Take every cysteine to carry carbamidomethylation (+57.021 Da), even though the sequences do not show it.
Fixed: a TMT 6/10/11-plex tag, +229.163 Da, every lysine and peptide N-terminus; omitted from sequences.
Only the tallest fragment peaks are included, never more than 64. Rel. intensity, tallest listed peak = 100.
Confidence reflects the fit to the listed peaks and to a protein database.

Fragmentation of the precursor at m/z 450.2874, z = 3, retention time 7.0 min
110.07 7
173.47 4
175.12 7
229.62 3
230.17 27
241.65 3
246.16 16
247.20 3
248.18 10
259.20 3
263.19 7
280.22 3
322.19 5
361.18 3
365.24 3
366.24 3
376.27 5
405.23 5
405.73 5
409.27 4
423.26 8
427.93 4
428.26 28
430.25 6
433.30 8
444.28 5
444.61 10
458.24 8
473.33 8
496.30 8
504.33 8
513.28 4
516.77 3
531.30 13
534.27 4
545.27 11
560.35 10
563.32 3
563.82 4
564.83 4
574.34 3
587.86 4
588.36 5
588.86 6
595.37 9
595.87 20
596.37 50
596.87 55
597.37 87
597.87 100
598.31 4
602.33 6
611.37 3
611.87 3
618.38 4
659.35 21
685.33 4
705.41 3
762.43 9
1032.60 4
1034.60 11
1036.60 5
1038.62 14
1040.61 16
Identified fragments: 376.27: y1 | 433.30: y2 | 504.33: y3 | 618.38: y4 | 705.41: y5 | 762.43: y6 | 366.24: b3²⁺ | 423.26: b4²⁺ | 444.28: prec-H2O³⁺ | 444.61: prec-NH3³⁺ | 230.17: tag ion
Leading candidate: KGSNAGK - 90%
Mods: only the fixed ones | Elemental formula: C50[13C]12H108N13[15N]3O16 | Error: -2.9 ppm | Precursor neutral mass: 1347.840 Da

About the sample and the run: The sample under study is from Thermochaetoides thermophila. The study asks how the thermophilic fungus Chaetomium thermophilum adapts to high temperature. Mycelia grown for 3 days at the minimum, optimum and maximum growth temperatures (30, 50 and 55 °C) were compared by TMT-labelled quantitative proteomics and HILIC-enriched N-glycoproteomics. Recorded for this sample: strain: CGMCC 3.17990; material: mycelium; medium: CCM medium; time: 3 days growth; temperature: 30, 50 and 55 °C mixed in one TMT set; fraction: 4. Protease: trypsin. Fragment spectra were generated by HCD and measured on Q Exactive Plus.